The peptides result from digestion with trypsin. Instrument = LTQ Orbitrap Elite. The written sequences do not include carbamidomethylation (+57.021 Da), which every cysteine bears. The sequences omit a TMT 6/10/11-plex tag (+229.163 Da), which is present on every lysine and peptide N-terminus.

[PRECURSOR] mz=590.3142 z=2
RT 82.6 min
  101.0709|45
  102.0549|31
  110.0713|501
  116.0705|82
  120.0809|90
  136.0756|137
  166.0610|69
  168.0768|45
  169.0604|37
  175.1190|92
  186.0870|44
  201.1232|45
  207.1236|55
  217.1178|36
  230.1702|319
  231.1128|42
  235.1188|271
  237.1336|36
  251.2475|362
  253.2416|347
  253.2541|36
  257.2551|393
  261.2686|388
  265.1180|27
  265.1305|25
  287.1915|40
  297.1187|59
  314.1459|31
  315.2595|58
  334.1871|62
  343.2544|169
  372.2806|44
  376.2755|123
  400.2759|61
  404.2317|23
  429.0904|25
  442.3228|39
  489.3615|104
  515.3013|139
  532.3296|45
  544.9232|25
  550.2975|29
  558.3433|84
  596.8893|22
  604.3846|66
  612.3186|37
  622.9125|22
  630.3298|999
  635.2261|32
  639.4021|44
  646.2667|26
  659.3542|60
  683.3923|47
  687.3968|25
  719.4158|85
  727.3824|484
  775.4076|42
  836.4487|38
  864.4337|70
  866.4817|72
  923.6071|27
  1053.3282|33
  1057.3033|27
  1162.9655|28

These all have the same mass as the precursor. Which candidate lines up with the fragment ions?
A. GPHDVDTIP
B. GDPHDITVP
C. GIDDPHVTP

Final answer: C, GIDDPHVTP.

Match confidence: 0.99
Ions assigned:
116.07	y1
217.12	y2
550.30	y5
287.19	b1
400.28	b2
515.30	b3
630.33	b4
727.38	b5
864.43	b6
612.32	b4-H2O
372.28	a2
836.45	a6
334.19	int(PHV)
110.07	Imm-H
230.17	tag ion